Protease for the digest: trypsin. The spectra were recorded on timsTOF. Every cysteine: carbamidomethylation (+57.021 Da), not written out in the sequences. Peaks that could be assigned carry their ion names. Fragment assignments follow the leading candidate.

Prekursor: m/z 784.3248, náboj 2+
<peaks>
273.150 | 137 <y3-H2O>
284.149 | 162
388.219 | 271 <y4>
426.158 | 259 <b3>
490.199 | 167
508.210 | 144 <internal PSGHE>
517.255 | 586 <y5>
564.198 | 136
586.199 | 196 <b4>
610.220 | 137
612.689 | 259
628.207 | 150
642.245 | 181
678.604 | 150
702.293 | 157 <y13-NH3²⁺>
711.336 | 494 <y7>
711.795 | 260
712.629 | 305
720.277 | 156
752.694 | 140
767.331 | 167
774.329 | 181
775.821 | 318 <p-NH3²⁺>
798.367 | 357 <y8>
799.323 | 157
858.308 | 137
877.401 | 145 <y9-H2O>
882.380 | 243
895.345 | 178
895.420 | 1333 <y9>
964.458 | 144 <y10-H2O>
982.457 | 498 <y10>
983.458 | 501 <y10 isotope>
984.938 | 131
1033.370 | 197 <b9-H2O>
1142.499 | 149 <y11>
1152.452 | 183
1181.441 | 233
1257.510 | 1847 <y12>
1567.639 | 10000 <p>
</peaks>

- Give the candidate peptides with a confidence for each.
  FYDCSPSGHEPSGK (0.99)

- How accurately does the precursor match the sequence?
  Error in ppm: -3.7 (calculated m/z 784.3277).

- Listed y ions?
  y4, y5, y7, y8, y9, y10, y11 and y12.

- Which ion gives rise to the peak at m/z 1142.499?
  m/z 1142.499 is labelled y11, which refers to the last 11 residues (CSPSGHEPSGK), charge 1+.